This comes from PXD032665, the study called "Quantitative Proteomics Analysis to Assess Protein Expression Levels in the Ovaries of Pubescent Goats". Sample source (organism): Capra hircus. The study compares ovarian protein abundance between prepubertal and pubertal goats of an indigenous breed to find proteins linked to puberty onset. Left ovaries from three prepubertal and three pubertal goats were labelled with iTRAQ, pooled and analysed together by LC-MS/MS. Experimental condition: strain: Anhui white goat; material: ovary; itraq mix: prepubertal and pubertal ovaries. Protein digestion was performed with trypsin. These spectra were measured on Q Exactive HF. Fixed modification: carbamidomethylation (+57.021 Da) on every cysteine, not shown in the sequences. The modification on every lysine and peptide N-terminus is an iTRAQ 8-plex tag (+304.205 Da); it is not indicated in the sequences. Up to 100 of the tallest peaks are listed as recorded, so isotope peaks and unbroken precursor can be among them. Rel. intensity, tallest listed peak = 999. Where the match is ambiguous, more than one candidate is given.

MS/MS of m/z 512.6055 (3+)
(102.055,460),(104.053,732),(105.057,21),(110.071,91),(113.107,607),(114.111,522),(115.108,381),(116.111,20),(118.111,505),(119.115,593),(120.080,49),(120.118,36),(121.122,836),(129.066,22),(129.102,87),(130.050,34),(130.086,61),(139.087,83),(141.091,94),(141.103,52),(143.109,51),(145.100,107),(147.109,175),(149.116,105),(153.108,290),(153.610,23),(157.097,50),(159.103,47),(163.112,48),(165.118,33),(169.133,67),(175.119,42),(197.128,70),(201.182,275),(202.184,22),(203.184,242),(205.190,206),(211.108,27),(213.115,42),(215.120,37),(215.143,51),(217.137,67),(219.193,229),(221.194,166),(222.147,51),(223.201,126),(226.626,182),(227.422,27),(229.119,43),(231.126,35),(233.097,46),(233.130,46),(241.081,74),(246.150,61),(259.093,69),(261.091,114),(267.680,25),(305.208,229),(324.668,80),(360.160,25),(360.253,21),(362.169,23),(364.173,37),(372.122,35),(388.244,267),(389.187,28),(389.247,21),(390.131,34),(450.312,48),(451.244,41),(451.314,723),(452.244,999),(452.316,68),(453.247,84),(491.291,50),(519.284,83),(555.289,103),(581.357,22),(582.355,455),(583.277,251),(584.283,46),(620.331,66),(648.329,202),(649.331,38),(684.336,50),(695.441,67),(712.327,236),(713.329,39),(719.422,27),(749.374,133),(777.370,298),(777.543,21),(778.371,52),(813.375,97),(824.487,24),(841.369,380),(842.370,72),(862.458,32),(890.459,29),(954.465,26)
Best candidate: M(ox)MEEIMK (confidence 98%)
PTMs: oxidation on M1
Molecular formula: C51[13C]14H114N14[15N]2O19S3
Intensity explained: 66%
Bond coverage: 6 of 6
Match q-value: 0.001
Precursor neutral mass: 1534.795 Da
Annotation: 102.055 -> imm(E); 104.053 -> imm(M); 105.057 -> imm(M) isotope; 113.107 -> tag reporter; 114.111 -> tag reporter; 115.108 -> tag reporter; 116.111 -> tag reporter; 118.111 -> tag reporter; 119.115 -> tag reporter; 120.118 -> tag reporter; 121.122 -> tag reporter; 305.208 -> tag ion; 372.122 -> int(MEE-H2O); 390.131 -> int(MEE); 451.314 -> y1; 452.244 -> b1; 452.316 -> y1 isotope; 453.247 -> b1 isotope; 519.284 -> b2-CH4SO; 555.289 -> a2; 582.355 -> y2; 583.277 -> b2; 584.283 -> b2 isotope; 648.329 -> b3-CH4SO; 649.331 -> b3-CH4SO isotope; 684.336 -> a3; 695.441 -> y3; 712.327 -> b3; 713.329 -> b3 isotope; 777.370 -> b4-CH4SO; 778.371 -> b4-CH4SO isotope; 813.375 -> a4; 824.487 -> y4; 841.369 -> b4; 842.370 -> b4 isotope; 890.459 -> b5-CH4SO; 954.465 -> b5